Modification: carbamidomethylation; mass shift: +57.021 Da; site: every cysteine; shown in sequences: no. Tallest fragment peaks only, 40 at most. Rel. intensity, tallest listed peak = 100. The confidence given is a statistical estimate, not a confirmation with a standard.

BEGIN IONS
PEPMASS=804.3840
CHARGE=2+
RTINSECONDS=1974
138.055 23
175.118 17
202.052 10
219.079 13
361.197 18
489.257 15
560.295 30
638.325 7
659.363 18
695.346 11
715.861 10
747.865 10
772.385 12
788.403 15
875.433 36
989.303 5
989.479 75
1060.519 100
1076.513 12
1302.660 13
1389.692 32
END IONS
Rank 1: AM[+15.9949]SK[+114.0429]ANSEVAQWR
Assignment confidence: 99%
Formula: C66H106N22O23S
Theoretical neutral mass: 1606.7522 Da
Precursor error: +0.8 ppm
Backbone bonds with an ion: 11 of 12
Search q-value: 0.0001
Order not shown by the fragments: A1-M2
Peak labels:
mz,ion
175.118,y1+
361.197,y2+
489.257,y3+
560.295,y4+
659.363,y5+
788.403,y6+
875.433,y7+
989.479,y8+
1060.519,y9+
1302.660,y10+
1389.692,y11+
695.346,y11++
219.079,b2+
772.385,prec-CH4SO++

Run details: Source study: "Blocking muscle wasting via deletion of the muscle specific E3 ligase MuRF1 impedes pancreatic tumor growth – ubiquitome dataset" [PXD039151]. The sample was taken from Mus musculus. Tibialis anterior muscles pooled per group (3-6 mice), proteins extracted and trypsin digested, diGly (K-ε-GG) peptides enriched with the PTMScan Ubiquitin Remnant Motif kit, LC-MS/MS on Orbitrap Fusion Lumos. Sample conditions: material: tibialis anterior muscle (pooled); extract: diGly (K-ε-GG) ubiquitin remnant peptide enrichment. The protein sample was treated with trypsin for digestion. Run on Orbitrap Fusion Lumos, fragmented with HCD.